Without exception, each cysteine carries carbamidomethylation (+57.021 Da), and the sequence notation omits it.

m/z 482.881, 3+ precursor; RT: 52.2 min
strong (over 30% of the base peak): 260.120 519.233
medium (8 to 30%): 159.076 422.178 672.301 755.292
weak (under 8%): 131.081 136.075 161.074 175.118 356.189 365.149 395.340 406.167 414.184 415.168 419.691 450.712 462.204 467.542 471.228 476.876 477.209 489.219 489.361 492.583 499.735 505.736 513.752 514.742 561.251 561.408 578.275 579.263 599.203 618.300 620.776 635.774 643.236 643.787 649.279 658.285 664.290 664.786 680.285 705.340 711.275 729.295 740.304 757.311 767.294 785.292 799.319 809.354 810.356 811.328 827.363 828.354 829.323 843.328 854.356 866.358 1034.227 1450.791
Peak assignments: none made
First choice: no peptide assigned
Neutral mass: 1445.621 Da

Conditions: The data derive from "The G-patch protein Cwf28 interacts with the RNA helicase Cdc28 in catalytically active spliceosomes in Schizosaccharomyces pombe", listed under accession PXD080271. The sample comes from Schizosaccharomyces pombe. The sample: strain: h- cwf28-TAP::KanMX4; genotype: Cwf28 C-terminally TAP-tagged; material: tandem affinity purification eluate from cells; treatment: bait: Cwf28-TAP; medium: YE + 5S, 32 °C; extract: tandem affinity purification, tryptic digest. Digestion: trypsin. The fragmentation method was HCD, and the measurements were made on LTQ Orbitrap Elite.